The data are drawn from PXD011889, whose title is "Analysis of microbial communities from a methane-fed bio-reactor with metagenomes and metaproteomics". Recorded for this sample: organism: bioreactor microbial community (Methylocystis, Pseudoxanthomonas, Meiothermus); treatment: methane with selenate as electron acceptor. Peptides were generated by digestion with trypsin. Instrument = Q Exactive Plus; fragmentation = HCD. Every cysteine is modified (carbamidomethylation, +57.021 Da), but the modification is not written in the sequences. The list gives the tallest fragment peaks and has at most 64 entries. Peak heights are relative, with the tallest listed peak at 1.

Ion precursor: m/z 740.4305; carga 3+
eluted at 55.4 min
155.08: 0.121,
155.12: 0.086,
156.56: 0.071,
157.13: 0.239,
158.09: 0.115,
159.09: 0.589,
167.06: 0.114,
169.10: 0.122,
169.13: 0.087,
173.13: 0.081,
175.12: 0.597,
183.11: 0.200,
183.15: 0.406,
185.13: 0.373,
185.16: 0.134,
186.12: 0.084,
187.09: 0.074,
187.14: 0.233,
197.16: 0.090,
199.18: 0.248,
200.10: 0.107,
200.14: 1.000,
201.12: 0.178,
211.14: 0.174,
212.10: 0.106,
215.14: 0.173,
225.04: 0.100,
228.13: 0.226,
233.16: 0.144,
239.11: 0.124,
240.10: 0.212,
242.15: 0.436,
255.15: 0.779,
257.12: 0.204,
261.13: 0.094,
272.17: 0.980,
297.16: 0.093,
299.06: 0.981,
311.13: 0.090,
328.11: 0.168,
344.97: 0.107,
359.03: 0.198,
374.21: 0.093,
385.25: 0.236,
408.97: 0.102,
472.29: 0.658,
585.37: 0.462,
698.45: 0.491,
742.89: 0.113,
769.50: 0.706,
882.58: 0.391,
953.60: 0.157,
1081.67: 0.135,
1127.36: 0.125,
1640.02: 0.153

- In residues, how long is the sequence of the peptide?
  20 residues long.

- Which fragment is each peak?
  175.12: y1 +R, 272.17: y2 +P, 385.25: y3 +L, 472.29: y4 +S, 585.37: y5 +L, 698.45: y6 +L, 769.50: y7 +A, 882.58: y8 +L, 953.60: y9 +A, 1081.67: y10 +Q, 228.13: b2 +NI, 158.09: y1-17, 255.15: y2-17, 200.14: a2, 157.13: internal AL-28, 173.13: internal LS-28, 183.11: internal LS-18, 183.15: internal LP-28, 185.13: internal AL, 187.14: internal LT-28, 200.10: internal QA, 201.12: internal LS, 211.14: internal LP, 215.14: internal LT, 242.15: internal LQ, 257.12: internal QQ, 328.11: internal PDD

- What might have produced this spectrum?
  NIKPDDLTLQQALALLSLPR
Confidence: almost certain, 99%

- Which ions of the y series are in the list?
  y1, y2, y3, y4, y5, y6, y7, y8, y9 and y10.

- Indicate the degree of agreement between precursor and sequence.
  From the calculated m/z, 740.4301, an error of +0.5 ppm follows.

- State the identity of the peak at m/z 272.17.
  The peak at m/z 272.17 comes from y2, that is, the last 2 residues (PR), charge 1+.

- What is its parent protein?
  DNA topoisomerase 1 (topA, A0A9W6LSQ6, Methylocystis echinoides), residues 696 to 715.